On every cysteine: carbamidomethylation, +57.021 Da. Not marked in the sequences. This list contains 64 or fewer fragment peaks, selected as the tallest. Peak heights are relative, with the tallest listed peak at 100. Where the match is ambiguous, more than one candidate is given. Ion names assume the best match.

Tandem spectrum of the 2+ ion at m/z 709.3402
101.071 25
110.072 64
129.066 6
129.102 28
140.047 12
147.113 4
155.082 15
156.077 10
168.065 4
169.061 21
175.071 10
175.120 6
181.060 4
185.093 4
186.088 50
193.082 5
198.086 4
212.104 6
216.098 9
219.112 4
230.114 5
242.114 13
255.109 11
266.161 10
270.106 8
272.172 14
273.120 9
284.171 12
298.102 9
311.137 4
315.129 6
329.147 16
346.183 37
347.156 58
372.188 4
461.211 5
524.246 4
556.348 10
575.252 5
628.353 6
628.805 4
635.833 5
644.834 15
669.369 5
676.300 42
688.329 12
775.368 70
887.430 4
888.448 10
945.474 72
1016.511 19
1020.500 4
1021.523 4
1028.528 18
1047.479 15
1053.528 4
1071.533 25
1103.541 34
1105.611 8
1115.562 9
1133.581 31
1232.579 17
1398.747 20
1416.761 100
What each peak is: 175.120 is y(1); 346.183 is y(3); 461.211 is y(4); 575.252 is y(5); 676.300 is y(6); 775.368 is y(7); 888.448 is y(8); 945.474 is y(9); 1016.511 is y(10); 1103.541 is y(11); 1232.579 is y(12); 186.088 is b(2); 315.129 is b(3); 169.061 is b(2)-NH3; 298.102 is b(3)-NH3; 198.086 is internal SAG-H2O; 216.098 is internal SAG; 101.071 is imm. Q
Likeliest peptide: GQESAGIVTNDGNR
Confidence: 0.99
Mods: none
Mass error: +4.6 ppm
Protein match: Amidophosphoribosyltransferase (NEMVEDRAFT_v1g248582, A7T274)
Residues: 47-60
Taxon: Nematostella vectensis
Neutral mass: 1416.666 Da
Residues whose order the peaks leave open: G1-Q2, G12-N13

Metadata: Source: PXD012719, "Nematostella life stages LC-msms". Species sampled: Nematostella vectensis. Enzymatic digestion was performed using trypsin. Spectra were acquired on Q Exactive. Peaks come from MaxQuant's processed lists, in which most multiply charged fragments are given as 1+.